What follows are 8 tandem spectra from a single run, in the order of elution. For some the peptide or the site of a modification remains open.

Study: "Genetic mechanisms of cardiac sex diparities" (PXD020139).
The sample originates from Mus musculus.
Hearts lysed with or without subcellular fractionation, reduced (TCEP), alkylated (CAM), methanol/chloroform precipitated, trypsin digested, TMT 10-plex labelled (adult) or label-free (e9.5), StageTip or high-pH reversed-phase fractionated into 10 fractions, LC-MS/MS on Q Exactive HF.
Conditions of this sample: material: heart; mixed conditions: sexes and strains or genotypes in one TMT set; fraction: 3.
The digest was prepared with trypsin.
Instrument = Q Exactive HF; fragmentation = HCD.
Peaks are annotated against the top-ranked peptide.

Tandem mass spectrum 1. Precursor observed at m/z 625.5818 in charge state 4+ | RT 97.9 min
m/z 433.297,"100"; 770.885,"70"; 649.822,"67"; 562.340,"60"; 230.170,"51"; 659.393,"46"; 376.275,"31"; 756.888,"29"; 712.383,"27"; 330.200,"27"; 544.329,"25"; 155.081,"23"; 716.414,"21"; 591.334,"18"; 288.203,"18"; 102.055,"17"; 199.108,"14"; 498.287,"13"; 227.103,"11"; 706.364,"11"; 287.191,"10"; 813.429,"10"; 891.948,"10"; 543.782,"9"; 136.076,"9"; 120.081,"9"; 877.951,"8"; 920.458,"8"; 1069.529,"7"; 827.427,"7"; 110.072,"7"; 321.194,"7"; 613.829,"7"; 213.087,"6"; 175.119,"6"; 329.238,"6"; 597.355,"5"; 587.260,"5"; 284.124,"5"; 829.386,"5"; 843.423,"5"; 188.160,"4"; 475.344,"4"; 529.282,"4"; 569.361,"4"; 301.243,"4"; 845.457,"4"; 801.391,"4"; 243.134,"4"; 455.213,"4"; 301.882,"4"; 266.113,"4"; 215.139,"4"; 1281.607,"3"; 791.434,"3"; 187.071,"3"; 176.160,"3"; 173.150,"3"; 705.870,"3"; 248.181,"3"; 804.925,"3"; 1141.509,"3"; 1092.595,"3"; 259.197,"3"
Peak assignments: y1 376.275, y2 433.297, y3 562.340, y4 659.393, y4^2 330.200, y5 716.414, y6 845.457, b1 287.191, b3 498.287, b4 597.355, b5 712.383, b6 843.423, b8^2 543.782, b10^2 649.822, b11^2 706.364, b12^2 770.885, b13^2 827.427, b14^2 891.948, b15^2 920.458, y3-18 544.329, y4-18^2 321.194, b8-17 1069.529, b10-17 1281.607, a1 259.197, a4 569.361, internal-GP 155.081, internal-EG 187.071, internal-PE-28 199.108, internal-PD 213.087, internal-IE-28 215.139, internal-PE 227.103, internal-IE 243.134, internal-EGP-18 266.113, internal-EGP 284.124, internal-PDIE 455.213, immonium E 102.055, intact tag 230.170
Possible peptides:
1. (+229.16)-GPNVDMSRPDIEIEGPEGK(+229.16) via the M+1 peak, probability 99%

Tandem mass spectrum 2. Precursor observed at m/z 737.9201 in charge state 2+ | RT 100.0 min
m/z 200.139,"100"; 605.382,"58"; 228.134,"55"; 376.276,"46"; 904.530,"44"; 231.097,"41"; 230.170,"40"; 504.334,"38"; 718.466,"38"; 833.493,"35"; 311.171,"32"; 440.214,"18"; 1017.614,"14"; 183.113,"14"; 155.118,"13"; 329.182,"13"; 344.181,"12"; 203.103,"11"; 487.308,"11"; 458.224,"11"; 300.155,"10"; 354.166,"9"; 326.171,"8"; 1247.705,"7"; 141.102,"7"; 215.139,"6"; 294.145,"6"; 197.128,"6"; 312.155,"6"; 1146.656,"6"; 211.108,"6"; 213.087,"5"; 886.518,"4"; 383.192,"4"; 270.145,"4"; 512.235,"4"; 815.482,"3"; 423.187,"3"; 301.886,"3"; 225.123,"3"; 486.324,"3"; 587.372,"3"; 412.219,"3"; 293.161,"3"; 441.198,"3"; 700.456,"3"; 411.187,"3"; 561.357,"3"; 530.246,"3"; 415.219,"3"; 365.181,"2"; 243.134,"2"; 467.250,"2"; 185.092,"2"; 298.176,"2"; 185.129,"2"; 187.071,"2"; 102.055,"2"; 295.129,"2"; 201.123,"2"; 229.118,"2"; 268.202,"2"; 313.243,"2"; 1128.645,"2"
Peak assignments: y1 376.276, y2 504.334, y3 605.382, y4 718.466, y5 833.493, y6 904.530, y7 1017.614, y8 1146.656, y9 1247.705, b2 228.134, b3 329.182, b4 458.224, y2-18 486.324, y2-17 487.308, y3-18 587.372, y4-18 700.456, y5-18 815.482, y6-18 886.518, y8-18 1128.645, b2-17 211.108, b3-18 311.171, b3-17 312.155, b4-18 440.214, b4-17 441.198, a2 200.139, internal-IA 185.129, internal-AD 187.071, internal-IT-18 197.128, internal-DL-28 201.123, internal-TE-28 203.103, internal-TE-18 213.087, internal-IT 215.139, internal-EI-18 225.123, internal-DL 229.118, internal-TE 231.097, internal-EI 243.134, internal-IAD 300.155, internal-ITE-18 326.171, internal-ITE 344.181, internal-TEIA 415.219, immonium E 102.055, intact tag 230.170
Possible peptides:
1. NITEIADLTQK(+229.16), probability 99%

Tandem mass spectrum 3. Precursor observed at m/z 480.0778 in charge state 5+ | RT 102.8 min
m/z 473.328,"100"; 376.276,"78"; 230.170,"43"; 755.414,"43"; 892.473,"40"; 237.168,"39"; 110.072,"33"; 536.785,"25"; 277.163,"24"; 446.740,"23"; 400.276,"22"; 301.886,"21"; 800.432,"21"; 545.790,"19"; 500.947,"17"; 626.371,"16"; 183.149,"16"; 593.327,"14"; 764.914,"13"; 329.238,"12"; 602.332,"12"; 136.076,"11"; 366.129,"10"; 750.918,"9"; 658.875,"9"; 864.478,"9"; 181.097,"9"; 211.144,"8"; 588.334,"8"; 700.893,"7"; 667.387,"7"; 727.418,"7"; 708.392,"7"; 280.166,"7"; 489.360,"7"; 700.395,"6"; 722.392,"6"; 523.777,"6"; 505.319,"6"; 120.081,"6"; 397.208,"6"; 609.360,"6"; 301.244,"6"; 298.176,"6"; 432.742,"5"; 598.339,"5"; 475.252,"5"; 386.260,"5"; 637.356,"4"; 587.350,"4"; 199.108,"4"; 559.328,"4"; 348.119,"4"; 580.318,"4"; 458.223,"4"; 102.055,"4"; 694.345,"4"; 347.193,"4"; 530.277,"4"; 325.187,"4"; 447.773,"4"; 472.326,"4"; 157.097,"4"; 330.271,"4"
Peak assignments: y1 376.276, y2 473.328, y2^2 237.168, b1 329.238, b2 400.276, b4 626.371, b5 755.414, b6 892.473, b6^2 446.740, b8^2 545.790, b9^2 602.332, b10^2 658.875, b11^2 700.395, b12^2 764.914, b13^2 800.432, b8-18^2 536.785, b9-18^2 593.327, a1 301.244, a5 727.418, a6 864.478, internal-PT-18 181.097, internal-PL-28 183.149, internal-PT 199.108, internal-PL 211.144, internal-PLN 325.187, internal-LT(-18.01)EA 397.208, internal-PTLLT(-18.01)E 637.356, immonium E 102.055, immonium H 110.072, intact tag 230.170, b11^2 isotope 700.893
Possible peptides:
1. (+229.16)-VAPEEHPTLLT(-18.01)EAPLNPK(+229.16), probability 75%
2. (+229.16)-VAPEEHPT(-18.01)LLTEAPLNPK(+229.16), probability 10%
These differ only in where the modification sits.

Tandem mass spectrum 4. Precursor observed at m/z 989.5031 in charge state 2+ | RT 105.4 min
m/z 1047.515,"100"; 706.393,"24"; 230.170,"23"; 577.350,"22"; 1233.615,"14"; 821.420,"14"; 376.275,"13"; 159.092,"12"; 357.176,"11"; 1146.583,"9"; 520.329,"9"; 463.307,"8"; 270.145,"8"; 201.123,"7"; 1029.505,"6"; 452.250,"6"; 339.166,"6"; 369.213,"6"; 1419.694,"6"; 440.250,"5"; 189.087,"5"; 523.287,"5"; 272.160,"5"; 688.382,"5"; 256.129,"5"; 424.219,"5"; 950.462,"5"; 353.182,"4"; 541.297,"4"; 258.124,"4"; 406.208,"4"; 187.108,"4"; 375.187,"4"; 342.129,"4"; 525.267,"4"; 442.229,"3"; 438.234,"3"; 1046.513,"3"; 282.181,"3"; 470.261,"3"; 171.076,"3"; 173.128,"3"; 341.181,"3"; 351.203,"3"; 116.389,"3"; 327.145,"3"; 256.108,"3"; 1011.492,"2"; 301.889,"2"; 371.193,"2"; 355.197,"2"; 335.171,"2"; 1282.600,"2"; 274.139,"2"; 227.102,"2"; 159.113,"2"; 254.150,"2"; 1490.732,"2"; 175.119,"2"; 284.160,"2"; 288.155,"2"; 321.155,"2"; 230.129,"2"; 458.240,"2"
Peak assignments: y1 376.275, y2 463.307, y3 520.329, y4 577.350, y5 706.393, y6 821.420, y7 950.462, y8 1047.515, y9 1146.583, y10 1233.615, y11 1419.694, y12 1490.732, b2 189.087, b3 288.155, b4 375.187, y5-18 688.382, y8-18 1029.505, b2-18 171.076, b3-18 270.145, b4-18 357.176, b5-18 470.261, b6-18 541.297, internal-SV-28 159.113, internal-SL-28 173.128, internal-SV 187.108, internal-SL 201.123, internal-PE 227.102, internal-AW-28 230.129, internal-SLA-18 254.150, internal-SVS-18 256.129, internal-AW 258.124, internal-SLA 272.160, internal-SVS 274.139, internal-SVP 284.160, internal-PED 342.129, internal-SLAW 458.240, immonium W 159.092, intact tag 230.170
Possible peptides:
1. TSVSLAWSVPEDEGGSK(+229.16), probability 99%

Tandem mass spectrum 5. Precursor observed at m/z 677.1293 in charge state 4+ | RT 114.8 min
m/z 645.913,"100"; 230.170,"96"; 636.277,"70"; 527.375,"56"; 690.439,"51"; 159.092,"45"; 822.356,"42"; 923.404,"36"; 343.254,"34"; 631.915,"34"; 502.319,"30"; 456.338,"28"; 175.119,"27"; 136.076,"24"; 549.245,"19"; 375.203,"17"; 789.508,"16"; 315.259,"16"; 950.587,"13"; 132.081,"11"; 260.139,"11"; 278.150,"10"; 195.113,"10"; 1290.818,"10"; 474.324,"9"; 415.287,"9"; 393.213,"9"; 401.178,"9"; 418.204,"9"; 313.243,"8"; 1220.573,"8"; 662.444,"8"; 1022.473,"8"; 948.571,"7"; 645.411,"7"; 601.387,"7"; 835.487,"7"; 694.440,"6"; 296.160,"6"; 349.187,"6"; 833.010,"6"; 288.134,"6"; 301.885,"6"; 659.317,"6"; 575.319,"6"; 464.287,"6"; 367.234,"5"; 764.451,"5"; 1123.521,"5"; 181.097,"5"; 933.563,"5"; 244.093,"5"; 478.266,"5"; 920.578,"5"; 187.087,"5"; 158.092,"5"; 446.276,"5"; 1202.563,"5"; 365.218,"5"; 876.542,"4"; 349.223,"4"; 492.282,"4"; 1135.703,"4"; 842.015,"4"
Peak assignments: y1 175.119, y3 418.204, y4 549.245, y5 636.277, y6 822.356, y7 923.404, y8 1022.473, y9 1123.521, y10 1220.573, y11^2 659.317, b1 343.254, b2 456.338, b3 527.375, b4 690.439, b5 789.508, b6 876.542, b7 933.563, b8 1290.818, b8^2 645.913, b9^2 694.440, b12^2 842.015, y1-17 158.092, y3-17 401.178, y10-18 1202.563, b12-18^2 833.010, a1 315.259, a4 662.444, internal-PP 195.113, internal-NE 244.093, internal-TW-28 260.139, internal-PPT-18 278.150, internal-TW 288.134, internal-PPT 296.160, internal-PPPT 393.213, internal-GK(+229.16) 415.287, internal-PPPTV 492.282, internal-SGK(+229.16) 502.319, internal-VSGK(+229.16) 601.387, immonium Y 136.076, immonium W 159.092, intact tag 230.170
Possible peptides:
1. (+229.16)-IIAYVSGK(+229.16)PPPTVTWSMNER via the M+1 peak, probability 99%

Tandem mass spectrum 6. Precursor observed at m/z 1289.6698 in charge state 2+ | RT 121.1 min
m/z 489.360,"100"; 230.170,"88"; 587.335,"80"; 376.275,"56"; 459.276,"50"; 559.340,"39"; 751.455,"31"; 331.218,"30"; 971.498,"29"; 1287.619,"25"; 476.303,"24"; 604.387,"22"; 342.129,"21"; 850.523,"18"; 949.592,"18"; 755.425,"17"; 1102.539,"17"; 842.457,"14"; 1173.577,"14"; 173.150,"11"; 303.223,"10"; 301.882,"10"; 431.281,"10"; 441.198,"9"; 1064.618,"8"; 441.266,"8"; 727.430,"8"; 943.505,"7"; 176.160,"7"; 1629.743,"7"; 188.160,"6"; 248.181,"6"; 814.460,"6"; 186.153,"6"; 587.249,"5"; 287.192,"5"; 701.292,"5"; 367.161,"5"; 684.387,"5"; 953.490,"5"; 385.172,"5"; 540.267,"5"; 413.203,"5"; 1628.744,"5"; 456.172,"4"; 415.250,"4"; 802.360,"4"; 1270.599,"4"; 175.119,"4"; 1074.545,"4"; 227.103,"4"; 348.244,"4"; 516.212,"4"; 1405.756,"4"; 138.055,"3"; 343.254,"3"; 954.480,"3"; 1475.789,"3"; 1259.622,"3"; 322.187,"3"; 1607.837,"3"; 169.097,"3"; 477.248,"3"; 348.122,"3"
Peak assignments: y1 376.275, y2 489.360, y3 604.387, y4 751.455, y5 850.523, y6 949.592, y7 1064.618, y11 1475.789, b1 331.218, b2 459.276, b3 587.335, b4 684.387, b5 755.425, b6 842.457, b7 971.498, b8 1102.539, b9 1173.577, b10 1287.619, b13 1628.744, b2-18 441.266, b7-18 953.490, b7-17 954.480, b10-17 1270.599, a1 303.223, a2 431.281, a3 559.340, a5 727.430, a6 814.460, a7 943.505, a8 1074.545, a10 1259.622, internal-PA 169.097, internal-PE 227.103, internal-PED 342.129, internal-SEM 348.122, internal-PASE 385.172, internal-PEDV 441.198, internal-NPED 456.172, internal-PASEM 516.212, internal-PEDVV 540.267, internal-PASEMA 587.249, intact tag 230.170, b13 isotope 1629.743
Possible peptides:
1. (+229.16)-TQQPASEMANPEDVVFDLK(+229.16) via the M+1 peak, probability 99%

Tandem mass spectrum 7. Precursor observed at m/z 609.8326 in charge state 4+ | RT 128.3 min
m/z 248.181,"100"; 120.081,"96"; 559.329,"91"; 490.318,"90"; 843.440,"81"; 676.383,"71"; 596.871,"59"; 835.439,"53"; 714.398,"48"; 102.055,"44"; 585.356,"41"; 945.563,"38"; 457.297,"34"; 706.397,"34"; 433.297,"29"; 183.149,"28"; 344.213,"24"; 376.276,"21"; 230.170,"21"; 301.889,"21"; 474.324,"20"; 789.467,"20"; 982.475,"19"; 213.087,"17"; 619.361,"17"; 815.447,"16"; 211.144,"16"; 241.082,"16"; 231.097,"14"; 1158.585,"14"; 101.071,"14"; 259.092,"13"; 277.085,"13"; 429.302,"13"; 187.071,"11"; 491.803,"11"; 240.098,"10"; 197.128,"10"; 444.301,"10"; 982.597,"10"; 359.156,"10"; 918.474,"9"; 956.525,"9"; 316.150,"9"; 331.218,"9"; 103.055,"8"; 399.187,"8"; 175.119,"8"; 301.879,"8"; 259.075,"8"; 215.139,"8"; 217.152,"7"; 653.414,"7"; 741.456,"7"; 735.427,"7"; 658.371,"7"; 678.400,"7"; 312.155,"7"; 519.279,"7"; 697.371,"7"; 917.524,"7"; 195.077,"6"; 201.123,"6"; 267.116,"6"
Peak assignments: y1 376.276, y2 433.297, y2^2 217.152, b1 344.213, b2 457.297, b3 585.356, b4 714.398, b5 843.440, b6 956.525, b8 1158.585, b4-17 697.371, a2 429.302, a5 815.447, internal-ISD 316.150, immonium Q 101.071, immonium E 102.055, intact tag 230.170
Possible peptides:
1. (+229.16)-NLQEEISDLTDQVSLSGK(+229.16) via the M+2 peak, probability 85%
2. (+229.16)-NLQEEISDLTDQ(+0.98)VSLSGK(+229.16) via the M+1 peak, probability 10%
The extra dalton could be deamidation or an isotope peak.

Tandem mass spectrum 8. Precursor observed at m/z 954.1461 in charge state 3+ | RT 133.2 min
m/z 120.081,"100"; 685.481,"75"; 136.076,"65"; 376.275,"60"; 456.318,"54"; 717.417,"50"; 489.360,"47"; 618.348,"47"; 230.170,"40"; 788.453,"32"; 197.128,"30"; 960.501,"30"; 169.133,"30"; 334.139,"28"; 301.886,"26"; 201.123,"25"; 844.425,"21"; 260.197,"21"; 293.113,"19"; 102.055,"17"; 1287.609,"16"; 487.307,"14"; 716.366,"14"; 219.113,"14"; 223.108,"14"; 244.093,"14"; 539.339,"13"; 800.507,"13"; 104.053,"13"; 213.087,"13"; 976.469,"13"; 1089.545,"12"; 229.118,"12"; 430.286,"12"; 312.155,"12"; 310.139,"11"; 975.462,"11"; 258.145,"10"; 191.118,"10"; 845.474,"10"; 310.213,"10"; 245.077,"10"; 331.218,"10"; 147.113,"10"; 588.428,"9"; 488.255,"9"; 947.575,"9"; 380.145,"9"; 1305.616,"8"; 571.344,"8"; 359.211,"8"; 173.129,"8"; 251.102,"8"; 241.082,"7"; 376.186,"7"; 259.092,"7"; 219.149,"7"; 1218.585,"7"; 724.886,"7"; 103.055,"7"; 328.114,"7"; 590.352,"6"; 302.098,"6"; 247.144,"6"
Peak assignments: y1 376.275, y2 489.360, y3 588.428, y4 685.481, y5 800.507, y6 947.575, b2 201.123, b3 258.145, b5 488.255, a2 173.129, internal-AGD 244.093, internal-GDE 302.098, internal-PVI 310.213, internal-DPV 312.155, internal-FAD 334.139, internal-EVF 376.186, internal-ESY 380.145, immonium E 102.055, immonium M 104.053, immonium F 120.081, immonium Y 136.076, intact tag 230.170
Possible peptides:
1. TVGMVAGDEESYEVFADLFDPVIK(+229.16), probability 90%